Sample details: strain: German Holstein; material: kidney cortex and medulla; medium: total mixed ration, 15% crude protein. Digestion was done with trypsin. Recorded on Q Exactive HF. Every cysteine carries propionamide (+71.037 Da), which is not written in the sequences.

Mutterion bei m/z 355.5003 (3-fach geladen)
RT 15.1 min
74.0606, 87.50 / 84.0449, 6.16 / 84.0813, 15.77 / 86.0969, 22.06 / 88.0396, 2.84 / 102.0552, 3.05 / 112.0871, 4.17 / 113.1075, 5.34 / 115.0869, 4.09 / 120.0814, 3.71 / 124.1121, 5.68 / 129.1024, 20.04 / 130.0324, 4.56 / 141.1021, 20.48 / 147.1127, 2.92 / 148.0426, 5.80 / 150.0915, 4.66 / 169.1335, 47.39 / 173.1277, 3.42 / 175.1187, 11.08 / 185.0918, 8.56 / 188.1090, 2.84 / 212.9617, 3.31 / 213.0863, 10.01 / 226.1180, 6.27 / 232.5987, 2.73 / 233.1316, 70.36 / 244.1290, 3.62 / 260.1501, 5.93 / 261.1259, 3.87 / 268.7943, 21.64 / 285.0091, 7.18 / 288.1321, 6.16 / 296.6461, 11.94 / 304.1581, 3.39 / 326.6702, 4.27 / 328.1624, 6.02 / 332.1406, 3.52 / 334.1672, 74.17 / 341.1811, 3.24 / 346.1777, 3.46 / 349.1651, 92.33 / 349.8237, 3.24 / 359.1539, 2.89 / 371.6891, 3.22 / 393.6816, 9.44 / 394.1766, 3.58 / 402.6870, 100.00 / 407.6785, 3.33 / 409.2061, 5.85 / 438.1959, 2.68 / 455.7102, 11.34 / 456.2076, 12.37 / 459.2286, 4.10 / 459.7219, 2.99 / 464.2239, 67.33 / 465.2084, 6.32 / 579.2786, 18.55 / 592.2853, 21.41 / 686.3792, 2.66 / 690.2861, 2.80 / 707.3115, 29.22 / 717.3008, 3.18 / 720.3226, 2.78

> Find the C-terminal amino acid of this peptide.
R, arginine.

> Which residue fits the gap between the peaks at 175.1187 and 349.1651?
That is a gap of 174.0464, so it matches cysteine (C) with propionamide (residue mass 174.0463).

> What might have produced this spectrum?
M[Oxidation]LPDKDCR - 99%

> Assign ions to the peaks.
175.1187 (y1), 349.1651 (y2), 232.5987 (y3++), 592.2853 (y4), 296.6461 (y4++), 707.3115 (y5), 402.6870 (y6++), 268.7943 (y6+++), 459.2286 (y7++), 261.1259 (b2), 332.1406 (y2-NH3), 288.1321 (y4-NH3++), 690.2861 (y5-NH3), 393.6816 (y6-H2O++), 394.1766 (y6-NH3++), 409.2061 (b4-CH4SO), 233.1316 (a2), 334.1672 (parent-CH4SO+++), 349.8237 (parent-NH3+++), 185.0918 (int(PD-CO)), 213.0863 (int(PD)), 244.1290 (int(DK)), 341.1811 (int(PDK)), 359.1539 (int(DKD)), 456.2076 (int(PDKD)), 84.0813 (imm K-NH3), 86.0969 (imm L/I), 88.0396 (imm D), 112.0871 (imm R-NH3)